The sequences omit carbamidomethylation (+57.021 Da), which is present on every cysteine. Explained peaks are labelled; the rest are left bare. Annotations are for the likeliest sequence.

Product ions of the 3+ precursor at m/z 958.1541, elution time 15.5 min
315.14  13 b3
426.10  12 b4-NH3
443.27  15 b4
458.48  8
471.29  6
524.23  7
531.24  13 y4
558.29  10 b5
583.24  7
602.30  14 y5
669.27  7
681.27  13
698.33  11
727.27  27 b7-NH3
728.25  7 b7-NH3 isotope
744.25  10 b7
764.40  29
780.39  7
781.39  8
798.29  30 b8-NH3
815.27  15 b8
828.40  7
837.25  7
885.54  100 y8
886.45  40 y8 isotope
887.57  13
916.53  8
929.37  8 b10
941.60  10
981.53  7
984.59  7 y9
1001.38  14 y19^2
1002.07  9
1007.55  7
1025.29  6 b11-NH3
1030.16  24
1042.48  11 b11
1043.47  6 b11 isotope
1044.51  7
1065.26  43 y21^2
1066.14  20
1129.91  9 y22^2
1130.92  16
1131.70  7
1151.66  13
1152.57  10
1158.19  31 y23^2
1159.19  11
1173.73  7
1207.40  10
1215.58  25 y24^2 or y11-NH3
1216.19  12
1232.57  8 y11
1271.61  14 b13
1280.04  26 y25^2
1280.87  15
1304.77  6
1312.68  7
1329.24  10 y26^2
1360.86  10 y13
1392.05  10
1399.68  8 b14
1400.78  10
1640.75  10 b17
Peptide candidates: {"TNVQDGEAGGITQQIGATFVPADAVEKR": "99%"}
Modified residues: none; Chemical formula: C122H198N36O44; Calculated monoisotopic mass: 2871.4363 Da; Matched intensity: 61%; Bonds covered: 18 of 27; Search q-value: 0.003; Source protein: Eukaryotic translation initiation factor 5B (CHLRE_02g078100v5, A0A2K3E0D8); Location: 1087-1114; Organism: Chlamydomonas reinhardtii

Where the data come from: Organism(s): Chlamydomonas reinhardtii. FLAG (M2) immunoprecipitation of CrCO–Venus–3xFLAG, 3xFLAG peptide elution, SDS-PAGE, in-gel trypsin digestion; LC-MS/MS on Orbitrap Elite; Mascot search against C. reinhardtii v5.5. The sample: material: cells; extract: FLAG co-immunoprecipitate of CrCO–Venus–3xFLAG, in-gel digest. For digestion, trypsin was used. Fragmentation | CID. Low-resolution MS/MS; allow 0.5 m/z on fragment masses.